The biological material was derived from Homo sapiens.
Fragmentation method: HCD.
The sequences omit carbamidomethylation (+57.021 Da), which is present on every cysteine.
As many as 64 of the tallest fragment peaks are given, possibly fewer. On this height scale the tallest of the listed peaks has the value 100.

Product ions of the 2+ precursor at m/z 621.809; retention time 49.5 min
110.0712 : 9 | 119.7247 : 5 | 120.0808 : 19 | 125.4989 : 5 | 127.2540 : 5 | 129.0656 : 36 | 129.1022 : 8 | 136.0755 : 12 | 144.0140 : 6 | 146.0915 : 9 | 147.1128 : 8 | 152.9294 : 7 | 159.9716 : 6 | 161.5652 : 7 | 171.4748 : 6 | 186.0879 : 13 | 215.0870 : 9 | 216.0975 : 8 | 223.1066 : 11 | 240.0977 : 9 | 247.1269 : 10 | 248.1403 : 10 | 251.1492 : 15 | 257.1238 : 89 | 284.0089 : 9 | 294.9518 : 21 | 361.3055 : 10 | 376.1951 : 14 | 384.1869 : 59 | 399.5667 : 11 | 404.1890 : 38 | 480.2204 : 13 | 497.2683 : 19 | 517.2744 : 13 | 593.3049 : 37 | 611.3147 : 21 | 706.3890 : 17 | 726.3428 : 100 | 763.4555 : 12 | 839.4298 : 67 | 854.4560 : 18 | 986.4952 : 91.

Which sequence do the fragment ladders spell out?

With m/z 621.809 and charge 2+, the precursor has a neutral mass of 1241.603 Da.

y ladder from the C-terminus, baseline water + proton = 19.018:
y2 247.1269: +228.1091 = maybe D + L/I, or E + V, or M + P; order not shown
y3 384.1869: +137.0600 = H
y4 497.2683: +113.0814 = L/I
y5 611.3147: +114.0464 = N
y6 726.3428: +115.0281 = D
y7 839.4298: +113.0870 = L/I
y8 986.4952: +147.0654 = F
Step from the last y ion to MH+: 256.12 = a mass that would fit Q + Q

b series read N-terminus first; origin at a proton (1.007):
b? 129.0656: +128.0583 = maybe Q, or A + G; order not shown
b? 257.1238: +128.0582 = Q
b? 404.1890: +147.0652 = F
b? 517.2744: +113.0854 = L/I

Together the steps give <gap 128.0583>QFLDNLH<gap 228.1091>, with each open stretch written as its mass. I and L are not distinguished.

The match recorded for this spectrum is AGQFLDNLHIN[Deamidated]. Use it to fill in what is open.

128.0583 = AG (calculated 128.059)
228.1091 = IN[Deamidated] (calculated 228.111)
The whole peptide comes to 1241.604 Da, against 1241.603 measured.

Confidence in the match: almost certain
Labelled peaks: 110.0712 -> imm(H), 120.0808 -> imm(F), 129.0656 -> b2, 186.0879 -> internal-GQ, 240.0977 -> b3-NH3, 247.1269 -> y2, 251.1492 -> internal-LH, 257.1238 -> b3, 376.1951 -> a4, 384.1869 -> y3, 404.1890 -> b4, 480.2204 -> internal-DNLH, 497.2683 -> y4, 517.2744 -> b5, 611.3147 -> y5, 726.3428 -> y6, 839.4298 -> y7, 986.4952 -> y8